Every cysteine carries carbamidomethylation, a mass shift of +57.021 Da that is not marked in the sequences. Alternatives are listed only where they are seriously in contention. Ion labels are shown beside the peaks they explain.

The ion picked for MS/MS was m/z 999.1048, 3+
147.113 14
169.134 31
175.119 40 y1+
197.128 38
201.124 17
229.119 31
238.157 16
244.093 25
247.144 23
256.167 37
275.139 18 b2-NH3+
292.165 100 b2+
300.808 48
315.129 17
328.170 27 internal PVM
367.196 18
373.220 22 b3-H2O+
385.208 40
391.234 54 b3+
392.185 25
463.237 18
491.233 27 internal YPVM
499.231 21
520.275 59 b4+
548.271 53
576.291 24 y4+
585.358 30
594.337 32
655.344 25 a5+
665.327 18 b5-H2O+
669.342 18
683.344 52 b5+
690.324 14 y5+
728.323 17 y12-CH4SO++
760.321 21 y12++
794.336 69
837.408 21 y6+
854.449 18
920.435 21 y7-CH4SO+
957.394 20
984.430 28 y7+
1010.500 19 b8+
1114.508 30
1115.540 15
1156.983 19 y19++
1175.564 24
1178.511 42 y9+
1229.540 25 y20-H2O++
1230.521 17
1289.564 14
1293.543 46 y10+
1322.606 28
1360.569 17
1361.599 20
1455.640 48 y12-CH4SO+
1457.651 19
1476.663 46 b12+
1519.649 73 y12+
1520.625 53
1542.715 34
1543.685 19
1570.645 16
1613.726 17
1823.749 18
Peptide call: YKVEYPVMYSTDPEN[+0.9840]GHM[+15.9949]FNCIQR
Chance of being right: 0.98
Elemental formula: C131H191N33O42S3
Theoretical neutral mass: 2994.2987 Da
Share of listed intensity explained: 47%
From protein: Microsomal glutathione S-transferase 3 (Mgst3, D4ADS4)
Protein positions: 105-128
Organism: Rattus norvegicus
Measured neutral mass: 2994.293 Da
Residues the ladder does not order: Y1-K2, P6-M8, Y9-D12, P13-E14, G16-H17, C21-Q23

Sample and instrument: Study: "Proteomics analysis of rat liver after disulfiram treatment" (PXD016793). Organism: Rattus norvegicus. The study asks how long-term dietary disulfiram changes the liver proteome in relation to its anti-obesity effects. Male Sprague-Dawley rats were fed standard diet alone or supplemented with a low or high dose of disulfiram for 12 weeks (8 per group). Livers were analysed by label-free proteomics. The digest was prepared with trypsin. Instrument: Q Exactive; fragmentation: HCD.